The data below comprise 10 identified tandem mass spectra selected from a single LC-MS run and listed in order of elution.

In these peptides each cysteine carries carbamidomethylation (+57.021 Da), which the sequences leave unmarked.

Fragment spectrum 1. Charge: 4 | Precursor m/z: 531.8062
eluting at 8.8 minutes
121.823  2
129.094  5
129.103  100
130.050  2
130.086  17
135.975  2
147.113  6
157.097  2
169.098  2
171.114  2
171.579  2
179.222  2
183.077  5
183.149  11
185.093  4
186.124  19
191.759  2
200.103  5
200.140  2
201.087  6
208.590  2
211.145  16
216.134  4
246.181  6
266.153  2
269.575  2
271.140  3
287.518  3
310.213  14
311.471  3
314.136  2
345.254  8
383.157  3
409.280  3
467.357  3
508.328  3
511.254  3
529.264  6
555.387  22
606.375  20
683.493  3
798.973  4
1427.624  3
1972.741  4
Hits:
- KAQAEAEGKPSESKKPIVVK (prob. 90%)
Mods: none
Intensity explained: 65%
Measured neutral mass: 2123.196 Da
Fragment ions:
121.823  2 unknown
129.094  5 unknown
129.103  100 y1-H2O
130.050  2 unknown
130.086  17 y1-NH3
135.975  2 unknown
147.113  6 y1
157.097  2 unknown
169.098  2 unknown
171.114  2 unknown
171.579  2 unknown
179.222  2 unknown
183.077  5 unknown
183.149  11 unknown
185.093  4 unknown
186.124  19 unknown
191.759  2 unknown
200.103  5 unknown
200.140  2 b2
201.087  6 unknown
208.590  2 unknown
211.145  16 unknown
216.134  4 unknown
246.181  6 y2
266.153  2 unknown
269.575  2 unknown
271.140  3 int. AQA
287.518  3 unknown
310.213  14 int. PIV
311.471  3 unknown
314.136  2 int. PSE
345.254  8 y3
383.157  3 unknown
409.280  3 int. PIVV
467.357  3 unknown
508.328  3 unknown
511.254  3 b5-NH3
529.264  6 int. PSESK
555.387  22 y5
606.375  20 y11++
683.493  3 y6
798.973  4 y15++
1427.624  3 unknown
1972.741  4 unknown

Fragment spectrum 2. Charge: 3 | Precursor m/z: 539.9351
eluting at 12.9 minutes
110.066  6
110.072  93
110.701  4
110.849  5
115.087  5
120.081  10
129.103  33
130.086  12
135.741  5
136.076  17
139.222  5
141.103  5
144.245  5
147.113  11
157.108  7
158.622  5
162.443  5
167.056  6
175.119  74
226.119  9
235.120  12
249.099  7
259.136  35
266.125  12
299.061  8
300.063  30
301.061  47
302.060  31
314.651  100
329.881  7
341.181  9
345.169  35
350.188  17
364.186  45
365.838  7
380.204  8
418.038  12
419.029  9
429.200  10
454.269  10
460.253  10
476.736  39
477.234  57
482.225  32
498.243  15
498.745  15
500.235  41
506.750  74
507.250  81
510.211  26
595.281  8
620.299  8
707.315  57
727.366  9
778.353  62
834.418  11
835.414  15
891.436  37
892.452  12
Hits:
- HPQHQVIASCGLDR (prob. 99%)
Mods: only the fixed ones
Intensity explained: 46%
Measured neutral mass: 1616.783 Da
Fragment ions:
110.066  6 unknown
110.072  93 immonium H
110.701  4 unknown
110.849  5 unknown
115.087  5 unknown
120.081  10 unknown
129.103  33 unknown
130.086  12 unknown
135.741  5 unknown
136.076  17 unknown
139.222  5 unknown
141.103  5 unknown
144.245  5 unknown
147.113  11 unknown
157.108  7 y1-H2O
158.622  5 unknown
162.443  5 unknown
167.056  6 unknown
175.119  74 y1
226.119  9 int. PQ
235.120  12 b2
249.099  7 unknown
259.136  35 unknown
266.125  12 int. QH
299.061  8 unknown
300.063  30 unknown
301.061  47 unknown
302.060  31 unknown
314.651  100 b5++
329.881  7 unknown
341.181  9 unknown
345.169  35 b3-H2O
350.188  17 unknown
364.186  45 b6++
365.838  7 unknown
380.204  8 unknown
418.038  12 unknown
419.029  9 unknown
429.200  10 unknown
454.269  10 unknown
460.253  10 y4
476.736  39 unknown
477.234  57 unknown
482.225  32 b4-H2O
498.243  15 unknown
498.745  15 unknown
500.235  41 b4
506.750  74 unknown
507.250  81 unknown
510.211  26 unknown
595.281  8 unknown
620.299  8 unknown
707.315  57 y6
727.366  9 b6
778.353  62 y7
834.418  11 unknown
835.414  15 unknown
891.436  37 y8
892.452  12 unknown

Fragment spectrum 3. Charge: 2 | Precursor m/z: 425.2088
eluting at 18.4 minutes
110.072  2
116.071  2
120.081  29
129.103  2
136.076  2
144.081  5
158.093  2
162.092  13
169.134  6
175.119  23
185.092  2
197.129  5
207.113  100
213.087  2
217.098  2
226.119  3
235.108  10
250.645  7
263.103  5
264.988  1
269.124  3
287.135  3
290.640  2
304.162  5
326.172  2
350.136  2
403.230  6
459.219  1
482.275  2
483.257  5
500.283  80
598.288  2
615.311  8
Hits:
- SFDPVER (prob. 99%)
Mods: none
Intensity explained: 90%
Measured neutral mass: 848.403 Da
Fragment ions:
110.072  2 unknown
116.071  2 unknown
120.081  29 immonium F
129.103  2 unknown
136.076  2 unknown
144.081  5 unknown
158.093  2 y1-NH3
162.092  13 unknown
169.134  6 int. PV-CO
175.119  23 y1
185.092  2 int. DP-CO
197.129  5 int. PV
207.113  100 a2
213.087  2 int. DP
217.098  2 b2-H2O
226.119  3 unknown
235.108  10 b2
250.645  7 y4++
263.103  5 int. FD
264.988  1 unknown
269.124  3 unknown
287.135  3 y2-NH3
290.640  2 unknown
304.162  5 y2
326.172  2 int. PVE
350.136  2 b3
403.230  6 y3
459.219  1 unknown
482.275  2 y4-H2O
483.257  5 y4-NH3
500.283  80 y4
598.288  2 y5-NH3
615.311  8 y5

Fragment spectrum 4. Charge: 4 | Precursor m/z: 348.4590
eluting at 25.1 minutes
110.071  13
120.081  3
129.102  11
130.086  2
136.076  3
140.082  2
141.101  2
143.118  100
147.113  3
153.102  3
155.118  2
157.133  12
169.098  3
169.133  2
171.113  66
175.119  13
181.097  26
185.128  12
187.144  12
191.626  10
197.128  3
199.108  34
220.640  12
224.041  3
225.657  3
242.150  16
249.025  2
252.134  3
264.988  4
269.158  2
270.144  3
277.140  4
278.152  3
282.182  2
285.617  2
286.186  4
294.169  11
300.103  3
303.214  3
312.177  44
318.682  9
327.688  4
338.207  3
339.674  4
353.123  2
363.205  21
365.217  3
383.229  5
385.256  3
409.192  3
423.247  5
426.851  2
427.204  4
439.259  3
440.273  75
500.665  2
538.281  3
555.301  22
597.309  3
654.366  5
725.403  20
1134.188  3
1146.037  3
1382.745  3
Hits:
- IGITLPAATQLHR (prob. 90%)
Mods: none
Intensity explained: 49%
Measured neutral mass: 1389.807 Da
Fragment ions:
110.071  13 immonium H
120.081  3 unknown
129.102  11 unknown
130.086  2 unknown
136.076  3 unknown
140.082  2 unknown
141.101  2 int. PA-CO
143.118  100 a2
147.113  3 unknown
153.102  3 b2-H2O
155.118  2 unknown
157.133  12 unknown
169.098  3 int. PA
169.133  2 unknown
171.113  66 b2
175.119  13 y1
181.097  26 unknown
185.128  12 unknown
187.144  12 unknown
191.626  10 unknown
197.128  3 unknown
199.108  34 unknown
220.640  12 unknown
224.041  3 unknown
225.657  3 unknown
242.150  16 int. QL
249.025  2 unknown
252.134  3 unknown
264.988  4 unknown
269.158  2 unknown
270.144  3 unknown
277.140  4 unknown
278.152  3 unknown
282.182  2 int. LPA
285.617  2 unknown
286.186  4 unknown
294.169  11 unknown
300.103  3 unknown
303.214  3 unknown
312.177  44 y2
318.682  9 y5-H2O++
327.688  4 y5++
338.207  3 unknown
339.674  4 unknown
353.123  2 unknown
363.205  21 y6++
365.217  3 unknown
383.229  5 int. TLPA
385.256  3 unknown
409.192  3 unknown
423.247  5 unknown
426.851  2 unknown
427.204  4 unknown
439.259  3 unknown
440.273  75 unknown
500.665  2 unknown
538.281  3 unknown
555.301  22 unknown
597.309  3 unknown
654.366  5 y5
725.403  20 y6
1134.188  3 unknown
1146.037  3 unknown
1382.745  3 unknown

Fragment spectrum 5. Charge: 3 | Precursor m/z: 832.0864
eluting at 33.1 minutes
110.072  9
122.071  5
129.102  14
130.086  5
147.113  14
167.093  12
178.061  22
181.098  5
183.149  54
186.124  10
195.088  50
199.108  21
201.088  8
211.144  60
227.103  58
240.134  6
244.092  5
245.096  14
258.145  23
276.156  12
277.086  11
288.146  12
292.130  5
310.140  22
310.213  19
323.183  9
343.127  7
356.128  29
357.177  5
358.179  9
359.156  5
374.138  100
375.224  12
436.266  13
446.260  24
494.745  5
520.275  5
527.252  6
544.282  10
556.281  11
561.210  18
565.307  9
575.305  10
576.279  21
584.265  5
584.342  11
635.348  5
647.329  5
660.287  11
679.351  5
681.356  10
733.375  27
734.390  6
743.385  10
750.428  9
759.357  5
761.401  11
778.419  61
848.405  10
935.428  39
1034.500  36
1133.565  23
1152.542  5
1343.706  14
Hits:
- GHKIENVPEM[Oxidation]PLVVSDSAEAVEK (prob. 99%)
Mods: oxidation on M10
Intensity explained: 81%
Measured neutral mass: 2493.237 Da
Fragment ions:
110.072  9 immonium H
122.071  5 unknown
129.102  14 y1-H2O
130.086  5 y1-NH3
147.113  14 y1
167.093  12 a2
178.061  22 unknown
181.098  5 unknown
183.149  54 int. PL-CO
186.124  10 unknown
195.088  50 b2
199.108  21 int. PE-CO
201.088  8 int. AE
211.144  60 int. PL
227.103  58 int. PE
240.134  6 unknown
244.092  5 int. EN
245.096  14 int. M[Oxidation]P
258.145  23 y2-H2O
276.156  12 y2
277.086  11 int. EM[Oxidation]
288.146  12 unknown
292.130  5 unknown
310.140  22 unknown
310.213  19 int. PLV
323.183  9 b3
343.127  7 unknown
356.128  29 int. PEM[Oxidation]-H2O
357.177  5 int. IEN
358.179  9 int. M[Oxidation]PL
359.156  5 int. SAEA
374.138  100 int. PEM[Oxidation]
375.224  12 y3
436.266  13 b4
446.260  24 y4
494.745  5 unknown
520.275  5 unknown
527.252  6 unknown
544.282  10 unknown
556.281  11 unknown
561.210  18 unknown
565.307  9 b5
575.305  10 y5
576.279  21 b10++
584.265  5 unknown
584.342  11 unknown
635.348  5 unknown
647.329  5 unknown
660.287  11 unknown
679.351  5 b6
681.356  10 b12++
733.375  27 y7
734.390  6 unknown
743.385  10 unknown
750.428  9 a7
759.357  5 unknown
761.401  11 b7-NH3
778.419  61 b7
848.405  10 y8
935.428  39 y9
1034.500  36 y10
1133.565  23 y11
1152.542  5 unknown
1343.706  14 y13

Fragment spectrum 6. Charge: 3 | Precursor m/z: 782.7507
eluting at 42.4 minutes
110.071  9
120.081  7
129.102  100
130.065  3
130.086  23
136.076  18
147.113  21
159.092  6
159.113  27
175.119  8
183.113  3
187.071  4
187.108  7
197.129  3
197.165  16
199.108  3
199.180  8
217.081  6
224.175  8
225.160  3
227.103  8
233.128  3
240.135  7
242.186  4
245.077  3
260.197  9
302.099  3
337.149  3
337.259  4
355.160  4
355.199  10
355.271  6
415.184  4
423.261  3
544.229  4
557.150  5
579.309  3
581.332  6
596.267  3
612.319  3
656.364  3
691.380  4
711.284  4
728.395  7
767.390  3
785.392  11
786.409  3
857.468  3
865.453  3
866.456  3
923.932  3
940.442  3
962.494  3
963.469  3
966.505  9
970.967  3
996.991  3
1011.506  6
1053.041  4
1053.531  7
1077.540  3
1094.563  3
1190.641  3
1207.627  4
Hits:
- KLLGEDEPEKLQTHFSAYIK (prob. 99%)
Mods: none
Intensity explained: 59%
Measured neutral mass: 2345.230 Da
Fragment ions:
110.071  9 immonium H
120.081  7 immonium F
129.102  100 y1-H2O
130.065  3 unknown
130.086  23 y1-NH3
136.076  18 immonium Y
147.113  21 y1
159.092  6 unknown
159.113  27 unknown
175.119  8 unknown
183.113  3 unknown
187.071  4 unknown
187.108  7 unknown
197.129  3 unknown
197.165  16 unknown
199.108  3 unknown
199.180  8 unknown
217.081  6 unknown
224.175  8 b2-H2O
225.160  3 b2-NH3
227.103  8 unknown
233.128  3 unknown
240.135  7 unknown
242.186  4 b2
245.077  3 unknown
260.197  9 y2
302.099  3 int. GED
337.149  3 unknown
337.259  4 b3-H2O
355.160  4 unknown
355.199  10 int. PEK
355.271  6 b3
415.184  4 int. LGED
423.261  3 y3
544.229  4 unknown
557.150  5 unknown
579.309  3 unknown
581.332  6 y5
596.267  3 unknown
612.319  3 unknown
656.364  3 b6
691.380  4 unknown
711.284  4 unknown
728.395  7 y6
767.390  3 b7-H2O
785.392  11 unknown
786.409  3 unknown
857.468  3 unknown
865.453  3 y7
866.456  3 unknown
923.932  3 unknown
940.442  3 unknown
962.494  3 b17++
963.469  3 unknown
966.505  9 y8
970.967  3 unknown
996.991  3 unknown
1011.506  6 b9
1053.041  4 y18++
1053.531  7 unknown
1077.540  3 y9-NH3
1094.563  3 y9
1190.641  3 unknown
1207.627  4 unknown

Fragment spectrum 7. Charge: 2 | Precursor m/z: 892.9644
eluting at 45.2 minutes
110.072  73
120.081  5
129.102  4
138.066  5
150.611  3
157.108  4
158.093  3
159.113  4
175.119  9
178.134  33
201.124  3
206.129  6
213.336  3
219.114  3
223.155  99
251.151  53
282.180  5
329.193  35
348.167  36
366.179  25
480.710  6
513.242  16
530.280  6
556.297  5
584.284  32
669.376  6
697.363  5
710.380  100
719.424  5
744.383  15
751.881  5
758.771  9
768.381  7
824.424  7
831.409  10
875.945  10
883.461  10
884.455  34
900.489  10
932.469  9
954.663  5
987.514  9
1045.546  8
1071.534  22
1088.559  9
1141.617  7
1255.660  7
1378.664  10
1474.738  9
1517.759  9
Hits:
- HIDFALTSPFGGGRPGR (prob. 99%)
Mods: none
Intensity explained: 77%
Species: Arabidopsis thaliana
Measured neutral mass: 1783.914 Da
Fragment ions:
110.072  73 immonium H
120.081  5 immonium F
129.102  4 unknown
138.066  5 unknown
150.611  3 unknown
157.108  4 y1-H2O
158.093  3 y1-NH3
159.113  4 unknown
175.119  9 y1
178.134  33 unknown
201.124  3 unknown
206.129  6 unknown
213.336  3 unknown
219.114  3 int. FA
223.155  99 a2
251.151  53 b2
282.180  5 unknown
329.193  35 y3
348.167  36 b3-H2O
366.179  25 b3
480.710  6 unknown
513.242  16 b4
530.280  6 unknown
556.297  5 unknown
584.284  32 b5
669.376  6 a6
697.363  5 b6
710.380  100 y14++
719.424  5 unknown
744.383  15 unknown
751.881  5 unknown
758.771  9 unknown
768.381  7 b15-H2O++
824.424  7 y16++
831.409  10 unknown
875.945  10 unknown
883.461  10 y9-NH3
884.455  34 parent-NH3++
900.489  10 y9
932.469  9 unknown
954.663  5 unknown
987.514  9 y10
1045.546  8 unknown
1071.534  22 y11-NH3
1088.559  9 y11
1141.617  7 unknown
1255.660  7 y13-NH3
1378.664  10 unknown
1474.738  9 unknown
1517.759  9 y15-NH3

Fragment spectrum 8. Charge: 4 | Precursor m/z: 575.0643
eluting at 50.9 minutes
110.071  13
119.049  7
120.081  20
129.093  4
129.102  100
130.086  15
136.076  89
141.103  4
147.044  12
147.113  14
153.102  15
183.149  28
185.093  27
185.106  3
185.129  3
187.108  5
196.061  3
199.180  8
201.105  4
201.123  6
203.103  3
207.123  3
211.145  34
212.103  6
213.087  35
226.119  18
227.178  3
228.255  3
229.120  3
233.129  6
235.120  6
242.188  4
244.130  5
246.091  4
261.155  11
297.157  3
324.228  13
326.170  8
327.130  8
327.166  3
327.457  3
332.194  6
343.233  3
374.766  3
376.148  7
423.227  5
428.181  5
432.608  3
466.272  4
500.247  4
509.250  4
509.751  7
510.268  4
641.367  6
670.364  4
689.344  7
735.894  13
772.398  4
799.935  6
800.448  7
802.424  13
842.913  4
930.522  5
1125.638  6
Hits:
- YPDPLIKPNDTIKLDLEANK (prob. 90%)
Mods: none
Intensity explained: 48%
Species: Arabidopsis thaliana
Measured neutral mass: 2296.228 Da
Fragment ions:
110.071  13 unknown
119.049  7 unknown
120.081  20 unknown
129.093  4 unknown
129.102  100 y1-H2O
130.086  15 y1-NH3
136.076  89 immonium Y
141.103  4 unknown
147.044  12 unknown
147.113  14 y1
153.102  15 unknown
183.149  28 unknown
185.093  27 unknown
185.106  3 unknown
185.129  3 unknown
187.108  5 unknown
196.061  3 unknown
199.180  8 unknown
201.105  4 unknown
201.123  6 unknown
203.103  3 unknown
207.123  3 unknown
211.145  34 unknown
212.103  6 unknown
213.087  35 unknown
226.119  18 unknown
227.178  3 unknown
228.255  3 unknown
229.120  3 unknown
233.129  6 a2
235.120  6 unknown
242.188  4 unknown
244.130  5 y2-NH3
246.091  4 unknown
261.155  11 y2
297.157  3 unknown
324.228  13 int. PLI
326.170  8 int. DPL
327.130  8 int. PND
327.166  3 unknown
327.457  3 unknown
332.194  6 y3
343.233  3 int. TIK
374.766  3 unknown
376.148  7 b3
423.227  5 unknown
428.181  5 unknown
432.608  3 unknown
466.272  4 unknown
500.247  4 unknown
509.250  4 unknown
509.751  7 unknown
510.268  4 unknown
641.367  6 y17+++
670.364  4 unknown
689.344  7 y6
735.894  13 y13++
772.398  4 unknown
799.935  6 y14++
800.448  7 unknown
802.424  13 y7
842.913  4 unknown
930.522  5 y8
1125.638  6 unknown

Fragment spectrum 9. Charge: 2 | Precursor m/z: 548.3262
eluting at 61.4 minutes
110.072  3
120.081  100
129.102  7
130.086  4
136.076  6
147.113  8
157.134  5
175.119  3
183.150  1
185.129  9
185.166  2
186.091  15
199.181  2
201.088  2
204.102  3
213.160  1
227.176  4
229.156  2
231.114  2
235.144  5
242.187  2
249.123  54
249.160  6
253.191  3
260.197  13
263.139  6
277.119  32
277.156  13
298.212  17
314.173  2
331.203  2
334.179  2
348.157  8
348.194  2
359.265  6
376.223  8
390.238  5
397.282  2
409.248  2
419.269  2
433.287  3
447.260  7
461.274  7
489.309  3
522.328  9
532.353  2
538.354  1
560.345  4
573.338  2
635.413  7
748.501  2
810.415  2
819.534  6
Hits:
- FEAIIYVLK (prob. 99%)
Mods: none
Intensity explained: 85%
Measured neutral mass: 1094.638 Da
Fragment ions:
110.072  3 unknown
120.081  100 immonium F
129.102  7 y1-H2O
130.086  4 y1-NH3
136.076  6 immonium Y
147.113  8 y1
157.134  5 int. AI-CO
175.119  3 unknown
183.150  1 unknown
185.129  9 int. AI
185.166  2 int. VL-CO
186.091  15 unknown
199.181  2 int. II-CO
201.088  2 int. EA
204.102  3 unknown
213.160  1 int. VL
227.176  4 int. II
229.156  2 unknown
231.114  2 unknown
235.144  5 int. YV-CO
242.187  2 y2-H2O
249.123  54 a2
249.160  6 int. IY-CO
253.191  3 unknown
260.197  13 y2
263.139  6 int. YV
277.119  32 b2
277.156  13 int. IY
298.212  17 int. AII
314.173  2 int. EAI
331.203  2 unknown
334.179  2 unknown
348.157  8 b3
348.194  2 unknown
359.265  6 y3
376.223  8 int. IYV
390.238  5 int. IIY
397.282  2 unknown
409.248  2 unknown
419.269  2 unknown
433.287  3 unknown
447.260  7 unknown
461.274  7 int. AIIY
489.309  3 int. IIYV
522.328  9 y4
532.353  2 unknown
538.354  1 unknown
560.345  4 unknown
573.338  2 unknown
635.413  7 y5
748.501  2 y6
810.415  2 unknown
819.534  6 y7

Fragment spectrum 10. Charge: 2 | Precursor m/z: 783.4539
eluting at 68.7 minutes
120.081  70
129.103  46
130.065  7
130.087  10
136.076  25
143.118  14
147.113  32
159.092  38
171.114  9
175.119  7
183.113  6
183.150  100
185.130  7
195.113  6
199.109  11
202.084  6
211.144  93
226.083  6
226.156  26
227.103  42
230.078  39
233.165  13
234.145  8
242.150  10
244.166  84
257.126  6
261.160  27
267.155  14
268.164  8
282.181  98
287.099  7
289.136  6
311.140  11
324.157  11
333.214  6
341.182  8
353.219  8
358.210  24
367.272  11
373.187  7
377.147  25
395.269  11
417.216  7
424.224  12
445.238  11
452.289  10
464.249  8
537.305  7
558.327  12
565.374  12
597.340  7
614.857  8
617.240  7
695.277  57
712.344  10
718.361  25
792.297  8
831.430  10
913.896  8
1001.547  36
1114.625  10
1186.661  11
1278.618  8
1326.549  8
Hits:
- AVPLALGLLCISNPK (prob. 99%)
Mods: only the fixed ones
Intensity explained: 40%
Measured neutral mass: 1564.893 Da
Fragment ions:
120.081  70 unknown
129.103  46 y1-H2O
130.065  7 unknown
130.087  10 y1-NH3
136.076  25 unknown
143.118  14 a2
147.113  32 y1
159.092  38 unknown
171.114  9 b2
175.119  7 unknown
183.113  6 unknown
183.150  100 unknown
185.130  7 unknown
195.113  6 unknown
199.109  11 unknown
202.084  6 unknown
211.144  93 unknown
226.083  6 unknown
226.156  26 y2-H2O
227.103  42 unknown
230.078  39 unknown
233.165  13 unknown
234.145  8 unknown
242.150  10 int. ALG
244.166  84 y2
257.126  6 unknown
261.160  27 unknown
267.155  14 unknown
268.164  8 b3
282.181  98 int. PLA
287.099  7 unknown
289.136  6 unknown
311.140  11 unknown
324.157  11 unknown
333.214  6 unknown
341.182  8 y3-NH3
353.219  8 unknown
358.210  24 y3
367.272  11 unknown
373.187  7 unknown
377.147  25 unknown
395.269  11 int. PLAL
417.216  7 unknown
424.224  12 unknown
445.238  11 y4
452.289  10 b5
464.249  8 y8-NH3++
537.305  7 unknown
558.327  12 y5
565.374  12 b6
597.340  7 unknown
614.857  8 unknown
617.240  7 unknown
695.277  57 unknown
712.344  10 unknown
718.361  25 y6
792.297  8 unknown
831.430  10 y7
913.896  8 unknown
1001.547  36 y9
1114.625  10 y10
1186.661  11 unknown
1278.618  8 unknown
1326.549  8 unknown

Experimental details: Sample species: Arabidopsis thaliana. The study examines how abscisic acid signalling regulates mRNA translation efficiency in Arabidopsis through the RNA-binding proteins GRP7 and GRP8. In this proteomics part, FLAG-tagged ribosomal protein eL18 was immunoprecipitated from transgenic seedlings to identify ribosome-associated proteins, with wild-type Col-0 seedlings as the negative control. Sample details: material: seedlings, 3 days old; strain: Col-0; genotype: pACTIN2::FLAG-eL18y transgenic; extract: anti-FLAG immunoprecipitate; method: in-gel digest, nanoLC-MS/MS Q Exactive. Protease used: trypsin. The method of fragmentation was HCD.